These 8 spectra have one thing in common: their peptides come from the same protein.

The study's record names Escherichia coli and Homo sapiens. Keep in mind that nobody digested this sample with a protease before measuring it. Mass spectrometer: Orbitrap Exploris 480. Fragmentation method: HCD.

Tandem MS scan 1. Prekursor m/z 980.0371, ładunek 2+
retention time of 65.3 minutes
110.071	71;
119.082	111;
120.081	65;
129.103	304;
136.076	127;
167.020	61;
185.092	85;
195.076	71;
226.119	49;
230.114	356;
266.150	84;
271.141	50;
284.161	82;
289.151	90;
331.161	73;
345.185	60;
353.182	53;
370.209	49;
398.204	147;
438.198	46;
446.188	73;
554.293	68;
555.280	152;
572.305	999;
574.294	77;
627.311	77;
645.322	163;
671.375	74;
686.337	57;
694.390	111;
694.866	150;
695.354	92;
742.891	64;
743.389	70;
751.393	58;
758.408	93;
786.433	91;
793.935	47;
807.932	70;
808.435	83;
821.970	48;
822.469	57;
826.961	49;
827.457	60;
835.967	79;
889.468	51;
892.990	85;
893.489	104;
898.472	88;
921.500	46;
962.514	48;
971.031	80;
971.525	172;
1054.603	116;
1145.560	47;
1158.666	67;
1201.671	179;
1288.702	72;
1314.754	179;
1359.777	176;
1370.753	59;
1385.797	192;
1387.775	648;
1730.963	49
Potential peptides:
#1 TQTDKALFNRLVPSVNGV | almost certain
Fragment assignments: 289.15: y3, 572.31: y6, 671.38: y7, 1054.60: y10, 1201.67: y11, 1314.75: y12, 1385.80: y13, 230.11: b2, 331.16: b3, 446.19: b4, 645.32: b6, 758.41: b7, 1288.70: b11, 1387.78: b12, 694.39: b12(2+), 786.43: b14(2+), 835.97: b15(2+), 892.99: b16(2+), 921.50: b17(2+), 271.14: y3-H2O, 370.21: y4-H2O, 554.29: y6-H2O, 555.28: y6-NH3, 627.31: b6-H2O, 1370.75: b12-NH3, 826.96: b15-H2O(2+), 827.46: b15-NH3(2+), 1359.78: a12, 971.03: p-H2O(2+), 971.53: p-NH3(2+), 185.09: PS internal, 266.15: VPS-H2O internal, 284.16: VPS internal, 398.20: PSVN internal, 120.08: imm. F, 893.49: b16(2+)+i

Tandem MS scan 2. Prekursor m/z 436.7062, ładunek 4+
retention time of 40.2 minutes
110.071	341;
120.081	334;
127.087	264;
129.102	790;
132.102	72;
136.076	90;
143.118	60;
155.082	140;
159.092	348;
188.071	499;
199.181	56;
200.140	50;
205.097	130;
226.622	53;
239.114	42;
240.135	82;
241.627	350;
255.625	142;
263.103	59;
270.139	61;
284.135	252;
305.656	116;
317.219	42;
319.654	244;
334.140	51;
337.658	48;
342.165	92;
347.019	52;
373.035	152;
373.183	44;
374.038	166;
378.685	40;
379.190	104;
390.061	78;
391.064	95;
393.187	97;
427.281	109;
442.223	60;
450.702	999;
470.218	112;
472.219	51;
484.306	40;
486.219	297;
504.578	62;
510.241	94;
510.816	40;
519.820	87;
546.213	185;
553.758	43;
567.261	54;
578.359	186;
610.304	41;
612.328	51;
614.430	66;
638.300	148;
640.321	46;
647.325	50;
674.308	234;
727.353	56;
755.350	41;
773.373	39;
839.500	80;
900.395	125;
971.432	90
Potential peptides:
#1 SREHGAFDAVKCTHW | almost certain
Fragment assignments: 205.10: y1, 546.21: y4, 674.31: y5, 337.66: y5(2+), 773.37: y6, 553.76: y9(2+), 373.18: b3, 510.24: b4, 255.63: b4(2+), 567.26: b5, 284.14: b5(2+), 638.30: b6, 319.65: b6(2+), 393.19: b7(2+), 900.40: b8, 450.70: b8(2+), 971.43: b9, 486.22: b9(2+), 610.30: a6, 239.11: TH internal, 263.10: FD internal, 334.14: AFD internal, 470.22: KCTH internal, 110.07: imm. H, 120.08: imm. F, 159.09: imm. W

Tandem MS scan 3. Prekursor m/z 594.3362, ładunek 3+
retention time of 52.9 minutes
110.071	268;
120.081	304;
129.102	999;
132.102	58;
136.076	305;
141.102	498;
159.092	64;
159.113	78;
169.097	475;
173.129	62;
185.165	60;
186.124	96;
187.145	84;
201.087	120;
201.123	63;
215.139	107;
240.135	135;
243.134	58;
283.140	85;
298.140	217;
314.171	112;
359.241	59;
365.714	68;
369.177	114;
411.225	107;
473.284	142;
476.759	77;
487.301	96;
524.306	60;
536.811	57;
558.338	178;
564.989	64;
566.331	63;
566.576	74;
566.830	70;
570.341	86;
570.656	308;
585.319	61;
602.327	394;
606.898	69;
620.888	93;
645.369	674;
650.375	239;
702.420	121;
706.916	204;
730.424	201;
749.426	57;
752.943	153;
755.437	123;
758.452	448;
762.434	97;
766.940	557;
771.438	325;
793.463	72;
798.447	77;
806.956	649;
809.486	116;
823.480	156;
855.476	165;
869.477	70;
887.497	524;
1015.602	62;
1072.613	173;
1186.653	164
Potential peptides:
#1 APAEILNGKEISAQIRA | almost certain
Fragment assignments: 359.24: y3, 487.30: y4, 558.34: y5, 645.37: y6, 758.45: y7, 887.50: y8, 1072.61: y10, 536.81: y10(2+), 1186.65: y11, 650.38: y12(2+), 706.92: y13(2+), 771.44: y14(2+), 806.96: y15(2+), 855.48: y16(2+), 570.66: y16(3+), 169.10: b2, 240.14: b3, 369.18: b4, 585.32: y11-NH3(2+), 762.43: y14-H2O(2+), 798.45: y15-NH3(2+), 141.10: a2, 173.13: IS-CO internal, 186.12: GK internal, 201.09: AE internal, 201.12: IS internal, 215.14: EI-CO internal, 243.13: EI internal, 298.14: PAE internal, 314.17: AEI internal, 411.23: PAEI internal, 524.31: PAEIL internal

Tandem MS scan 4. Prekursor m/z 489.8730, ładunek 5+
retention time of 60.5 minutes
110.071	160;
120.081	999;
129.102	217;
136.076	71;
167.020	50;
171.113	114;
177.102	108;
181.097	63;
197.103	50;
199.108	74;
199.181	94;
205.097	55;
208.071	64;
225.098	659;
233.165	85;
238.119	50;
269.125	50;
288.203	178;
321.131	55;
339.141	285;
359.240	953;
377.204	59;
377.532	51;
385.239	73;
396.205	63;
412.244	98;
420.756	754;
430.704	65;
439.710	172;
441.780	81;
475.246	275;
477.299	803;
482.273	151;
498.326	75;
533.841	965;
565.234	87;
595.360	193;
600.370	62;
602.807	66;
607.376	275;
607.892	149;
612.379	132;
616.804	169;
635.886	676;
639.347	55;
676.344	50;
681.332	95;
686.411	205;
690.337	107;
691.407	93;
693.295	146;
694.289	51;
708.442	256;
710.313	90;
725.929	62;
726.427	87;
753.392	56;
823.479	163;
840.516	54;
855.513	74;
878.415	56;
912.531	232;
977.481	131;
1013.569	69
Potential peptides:
#1 SHNPEQKGVPTGFILPIRDIRA | almost certain
Fragment assignments: 359.24: y3, 420.76: y7(2+), 477.30: y8(2+), 533.84: y9(2+), 607.38: y10(2+), 635.89: y11(2+), 686.41: y12(2+), 225.10: b2, 339.14: b3, 565.23: b5, 693.30: b6, 878.42: b8, 439.71: b8(2+), 977.48: b9, 616.80: b12(2+), 690.34: b13(2+), 726.43: y6-NH3, 823.48: y7-NH3, 412.24: y7-NH3(2+), 725.93: y13-H2O(2+), 321.13: b3-H2O, 430.70: b8-H2O(2+), 681.33: b13-H2O(2+), 197.10: a2, 171.11: PT-CO internal, 177.10: GF-CO internal, 181.10: PT-H2O internal, 199.11: PT internal, 205.10: GF internal, 482.27: PIRD internal, 595.36: PIRDI internal, 639.35: PEQKGV internal, 110.07: imm. H, 120.08: imm. F

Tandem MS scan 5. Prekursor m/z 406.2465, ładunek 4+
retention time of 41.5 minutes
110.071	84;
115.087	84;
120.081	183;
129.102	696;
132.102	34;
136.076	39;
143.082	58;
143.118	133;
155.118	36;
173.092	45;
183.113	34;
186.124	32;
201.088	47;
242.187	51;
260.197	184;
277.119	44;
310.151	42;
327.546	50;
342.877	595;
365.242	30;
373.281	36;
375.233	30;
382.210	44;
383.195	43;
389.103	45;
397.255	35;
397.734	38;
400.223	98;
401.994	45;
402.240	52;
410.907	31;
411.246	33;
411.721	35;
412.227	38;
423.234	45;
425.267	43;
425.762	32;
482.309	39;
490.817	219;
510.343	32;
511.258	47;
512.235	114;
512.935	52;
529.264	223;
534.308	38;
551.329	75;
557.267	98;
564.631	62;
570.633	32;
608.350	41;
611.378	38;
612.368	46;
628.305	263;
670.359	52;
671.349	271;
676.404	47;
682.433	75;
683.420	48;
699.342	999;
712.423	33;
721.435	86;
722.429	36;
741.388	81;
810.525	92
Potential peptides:
#1 KAAEEIGIKATHIKL | almost certain
Fragment assignments: 132.10: y1, 260.20: y2, 373.28: y3, 510.34: y4, 611.38: y5, 682.43: y6, 810.53: y7, 490.82: y9(2+), 327.55: y9(3+), 365.24: y10(3+), 676.40: y12(2+), 400.22: b4, 529.26: b5, 242.19: y2-H2O, 397.26: y7-NH3(2+), 482.31: y9-NH3(2+), 183.11: b2-NH3, 382.21: b4-H2O, 383.20: b4-NH3, 511.26: b5-H2O, 512.24: b5-NH3, 401.99: p-NH3(4+), 310.15: ATH internal, 423.23: ATHI internal, 110.07: imm. H

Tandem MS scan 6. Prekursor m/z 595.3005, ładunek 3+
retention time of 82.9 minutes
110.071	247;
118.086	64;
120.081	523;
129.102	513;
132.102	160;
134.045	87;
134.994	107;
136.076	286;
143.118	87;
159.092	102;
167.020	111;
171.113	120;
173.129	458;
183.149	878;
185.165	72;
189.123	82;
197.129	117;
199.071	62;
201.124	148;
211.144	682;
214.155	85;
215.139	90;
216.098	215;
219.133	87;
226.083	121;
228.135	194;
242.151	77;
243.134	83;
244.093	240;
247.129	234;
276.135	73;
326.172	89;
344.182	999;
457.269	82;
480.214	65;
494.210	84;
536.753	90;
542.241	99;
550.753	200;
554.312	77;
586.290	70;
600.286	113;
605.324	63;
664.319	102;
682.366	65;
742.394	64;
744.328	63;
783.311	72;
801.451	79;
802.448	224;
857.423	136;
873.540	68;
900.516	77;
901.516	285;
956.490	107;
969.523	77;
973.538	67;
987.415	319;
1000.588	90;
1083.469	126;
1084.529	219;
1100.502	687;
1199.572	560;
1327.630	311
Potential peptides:
#1 NEDSTVHGFLVQLPLD | almost certain
Fragment assignments: 134.05: y1, 247.13: y2, 344.18: y3, 457.27: y4, 244.09: b2, 987.42: b9, 494.21: b9(2+), 1100.50: b10, 550.75: b10(2+), 1199.57: b11, 600.29: b11(2+), 1327.63: b12, 664.32: b12(2+), 326.17: y3-H2O, 226.08: b2-H2O, 1083.47: b10-NH3, 542.24: b10-NH3(2+), 216.10: a2, 173.13: TV-CO internal, 183.15: LP-CO internal, 201.12: TV internal, 211.14: LP internal, 214.16: QL-CO internal, 228.14: VQ internal, 242.15: QL internal, 110.07: imm. H, 120.08: imm. F

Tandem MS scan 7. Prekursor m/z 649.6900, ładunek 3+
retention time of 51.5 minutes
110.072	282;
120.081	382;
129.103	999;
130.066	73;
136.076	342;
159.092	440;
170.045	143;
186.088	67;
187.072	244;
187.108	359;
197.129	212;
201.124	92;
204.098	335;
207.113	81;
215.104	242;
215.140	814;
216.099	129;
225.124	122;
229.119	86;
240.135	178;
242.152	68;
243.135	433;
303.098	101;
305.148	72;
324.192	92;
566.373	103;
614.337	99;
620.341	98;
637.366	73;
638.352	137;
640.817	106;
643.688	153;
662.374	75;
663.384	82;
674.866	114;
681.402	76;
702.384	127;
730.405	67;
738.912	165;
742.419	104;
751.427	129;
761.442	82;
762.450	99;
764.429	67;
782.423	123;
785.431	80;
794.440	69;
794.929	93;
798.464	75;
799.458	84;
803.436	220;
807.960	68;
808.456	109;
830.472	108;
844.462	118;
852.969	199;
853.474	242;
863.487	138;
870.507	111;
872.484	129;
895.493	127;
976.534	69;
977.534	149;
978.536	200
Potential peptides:
#1 ELVEKGFSNLKKQIENA | almost certain
Fragment assignments: 204.10: y2, 702.38: y6, 830.47: y7, 674.87: y12(2+), 738.91: y13(2+), 852.97: y15(2+), 243.14: b2, 803.44: b7, 751.43: b13(2+), 807.96: b14(2+), 872.48: b15(2+), 186.09: y2-H2O, 187.07: y2-NH3, 730.41: y13-NH3(2+), 794.44: y14-H2O(2+), 794.93: y14-NH3(2+), 844.46: y15-NH3(2+), 225.12: b2-H2O, 324.19: b3-H2O, 638.35: b6-H2O, 785.43: b7-H2O, 614.34: b11-H2O(2+), 742.42: b13-H2O(2+), 799.46: b14-NH3(2+), 863.49: b15-H2O(2+), 215.14: a2, 643.69: p-H2O(3+), 201.12: VE-CO internal, 229.12: VE internal, 242.15: QI internal, 120.08: imm. F, 808.46: b14(2+)+i, 853.47: y15(2+)+i

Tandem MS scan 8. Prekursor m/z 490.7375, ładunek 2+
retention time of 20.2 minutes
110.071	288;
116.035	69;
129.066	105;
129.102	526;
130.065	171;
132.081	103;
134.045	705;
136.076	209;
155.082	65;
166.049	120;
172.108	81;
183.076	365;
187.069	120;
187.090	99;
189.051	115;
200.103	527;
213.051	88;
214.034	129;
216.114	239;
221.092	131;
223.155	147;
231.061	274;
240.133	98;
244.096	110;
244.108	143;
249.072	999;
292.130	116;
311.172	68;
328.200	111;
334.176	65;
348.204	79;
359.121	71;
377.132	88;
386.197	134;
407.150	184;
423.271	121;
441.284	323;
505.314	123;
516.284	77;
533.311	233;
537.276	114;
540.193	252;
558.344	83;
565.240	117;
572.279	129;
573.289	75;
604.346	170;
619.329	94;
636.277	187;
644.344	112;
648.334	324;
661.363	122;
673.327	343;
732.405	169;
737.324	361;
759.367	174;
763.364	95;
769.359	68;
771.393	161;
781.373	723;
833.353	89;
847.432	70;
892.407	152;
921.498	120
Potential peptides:
#1 AQKIYGADD | almost certain
Fragment assignments: 134.05: y1, 249.07: y2, 377.13: y4, 540.19: y5, 781.37: y7, 200.10: b2, 328.20: b3, 441.28: b4, 604.35: b5, 661.36: b6, 732.41: b7, 847.43: b8, 116.04: y1-H2O, 231.06: y2-H2O, 359.12: y4-H2O, 763.36: y7-H2O, 892.41: y8-NH3, 183.08: b2-NH3, 311.17: b3-NH3, 423.27: b4-H2O, 644.34: b6-NH3, 172.11: a2, 129.07: GA internal, 221.09: YG internal, 292.13: YGA internal, 334.18: IYG internal, 533.31: QKIY internal, 136.08: imm. Y

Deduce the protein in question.
C-1-tetrahydrofolate synthase, cytoplasmic (MTHFD1, P11586, Homo sapiens).

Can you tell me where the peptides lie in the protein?
APAEILNGKEISAQIRA (2-18), KAAEEIGIKATHIKL (58-72), NEDSTVHGFLVQLPLD (89-104), TQTDKALFNRLVPSVNGV (469-486), ELVEKGFSNLKKQIENA (729-745), SREHGAFDAVKCTHW (774-788), AQKIYGADD (830-838), SHNPEQKGVPTGFILPIRDIRA (872-893).

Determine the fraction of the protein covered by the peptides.
Sequence coverage: 129/935 residues, 14%.